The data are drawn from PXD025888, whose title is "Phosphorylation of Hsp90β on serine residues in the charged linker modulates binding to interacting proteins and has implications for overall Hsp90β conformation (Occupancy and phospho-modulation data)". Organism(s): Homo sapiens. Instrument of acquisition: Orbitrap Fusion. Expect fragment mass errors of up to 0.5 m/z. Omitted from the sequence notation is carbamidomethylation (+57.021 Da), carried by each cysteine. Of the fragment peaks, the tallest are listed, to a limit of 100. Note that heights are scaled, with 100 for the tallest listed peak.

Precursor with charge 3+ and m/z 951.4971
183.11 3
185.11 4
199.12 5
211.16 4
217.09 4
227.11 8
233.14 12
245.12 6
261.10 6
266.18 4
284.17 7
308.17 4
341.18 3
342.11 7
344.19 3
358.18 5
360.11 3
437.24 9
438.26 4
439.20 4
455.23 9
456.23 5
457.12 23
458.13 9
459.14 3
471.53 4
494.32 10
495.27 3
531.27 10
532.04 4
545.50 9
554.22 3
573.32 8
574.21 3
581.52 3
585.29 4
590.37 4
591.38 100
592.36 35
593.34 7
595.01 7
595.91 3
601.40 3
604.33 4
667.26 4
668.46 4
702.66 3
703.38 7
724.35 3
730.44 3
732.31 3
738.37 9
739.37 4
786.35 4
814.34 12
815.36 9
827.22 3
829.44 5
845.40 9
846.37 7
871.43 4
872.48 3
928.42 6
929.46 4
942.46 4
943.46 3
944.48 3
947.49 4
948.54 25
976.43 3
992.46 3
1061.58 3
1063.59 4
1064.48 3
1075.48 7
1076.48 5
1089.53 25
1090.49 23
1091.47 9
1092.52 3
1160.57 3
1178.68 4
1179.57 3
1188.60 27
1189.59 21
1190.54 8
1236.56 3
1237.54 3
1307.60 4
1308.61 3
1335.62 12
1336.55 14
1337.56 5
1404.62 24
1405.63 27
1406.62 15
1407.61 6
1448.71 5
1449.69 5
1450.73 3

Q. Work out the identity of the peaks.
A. y2 +EK[+8.0142] at 284.17, y4 +PI at 494.32, y5 +P at 591.38, y6 +F at 738.37, y8 +PL at 948.54, y9 +D at 1063.59, y10 +D at 1178.68, y11 +E at 1307.60, y12 +P at 1404.62, b2 +LF at 261.10, b5 +GFK[+8.0142] at 601.40, b6 +E at 730.44, b7 +D at 845.40, b8 +P at 942.46, b9 +F at 1089.53, b9++ at 545.50, b10 +V at 1188.60, b11 +F at 1335.62, b12 +I at 1448.71, y2-H2O at 266.18, a2 at 233.14, a4 at 437.24, y4 M+1 at 495.27, y5 M+1 at 592.36, y6 M+1 at 739.37, b8 M+1 at 943.46, y9 M+1 at 1064.48, y10 M+1 at 1179.57, b10 M+1 at 1189.59, y11 M+1 at 1308.61

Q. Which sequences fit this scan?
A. LFGFK[+8.0142]EDPFVFIPEDDPLFPPIEK[+8.0142] [confident]

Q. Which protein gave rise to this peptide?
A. RNA cytosine C(5)-methyltransferase NSUN2 (NSUN2, Q08J23), residues 512 to 535.